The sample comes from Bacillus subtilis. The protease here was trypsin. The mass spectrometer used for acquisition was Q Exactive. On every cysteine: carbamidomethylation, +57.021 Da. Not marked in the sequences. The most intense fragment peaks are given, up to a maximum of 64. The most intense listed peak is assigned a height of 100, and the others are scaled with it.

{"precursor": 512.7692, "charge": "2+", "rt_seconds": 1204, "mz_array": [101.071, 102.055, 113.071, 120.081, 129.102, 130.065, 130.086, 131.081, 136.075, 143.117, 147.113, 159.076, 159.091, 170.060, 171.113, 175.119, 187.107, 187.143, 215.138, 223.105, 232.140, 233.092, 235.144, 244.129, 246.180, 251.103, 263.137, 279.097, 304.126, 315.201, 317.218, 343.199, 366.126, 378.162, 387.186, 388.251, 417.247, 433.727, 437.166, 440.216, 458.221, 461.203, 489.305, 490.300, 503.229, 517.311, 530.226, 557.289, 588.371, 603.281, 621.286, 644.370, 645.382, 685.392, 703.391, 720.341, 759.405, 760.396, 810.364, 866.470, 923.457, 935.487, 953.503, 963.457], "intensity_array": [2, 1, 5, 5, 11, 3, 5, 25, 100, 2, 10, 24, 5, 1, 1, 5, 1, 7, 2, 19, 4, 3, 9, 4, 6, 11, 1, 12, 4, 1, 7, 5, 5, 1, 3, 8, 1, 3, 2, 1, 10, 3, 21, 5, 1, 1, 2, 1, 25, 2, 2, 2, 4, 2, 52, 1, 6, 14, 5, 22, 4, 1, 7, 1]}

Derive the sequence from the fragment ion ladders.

The uncharged mass of the precursor at m/z 512.7692 (2+) is 1023.524 Da.

With water plus a proton (19.018) as the starting point, the y ladder from the C-terminus reads:
y1 147.113: +128.095 = K
y2 246.180: +99.067 = V
y3 317.218: +71.038 = A
y4 388.251: +71.033 = A
y5 489.305: +101.054 = T
y6 588.371: +99.066 = V
y7 703.391: +115.020 = D
y8 866.470: +163.079 = Y
y9 953.503: +87.033 = S
From the final y ion to the full peptide (MH+): 71.03 = A

b ladder (N-terminus first), start = proton (1.007):
b2 159.076: +158.069 = perhaps A + S, or G + T (order unknown)
b4 437.166: +278.090 = perhaps D + Y, or F + M, or M + M(+15.99) (order unknown)

The match is the peptide ASYDVTAAVK. Its calculated mass is 1023.524 Da.

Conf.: 99%
Ions assigned:
m/z 147.113: y1
m/z 246.180: y2
m/z 317.218: y3
m/z 388.251: y4
m/z 489.305: y5
m/z 588.371: y6
m/z 703.391: y7
m/z 866.470: y8
m/z 433.727: y8++
m/z 953.503: y9
m/z 159.076: b2
m/z 437.166: b4
m/z 129.102: y1-H2O
m/z 130.086: y1-NH3
m/z 685.392: y7-H2O
m/z 343.199: y7-H2O++
m/z 935.487: y9-H2O
m/z 304.126: b3-H2O
m/z 131.081: a2
m/z 143.117: int(AV-CO)
m/z 171.113: int(AV)
m/z 223.105: int(SY-CO)
m/z 233.092: int(SY-H2O)
m/z 244.129: int(TAA)
m/z 251.103: int(SY)
m/z 279.097: int(YD)
m/z 366.126: int(SYD)
m/z 378.162: int(YDV)
m/z 387.186: int(DVTA)
m/z 136.075: Imm-Y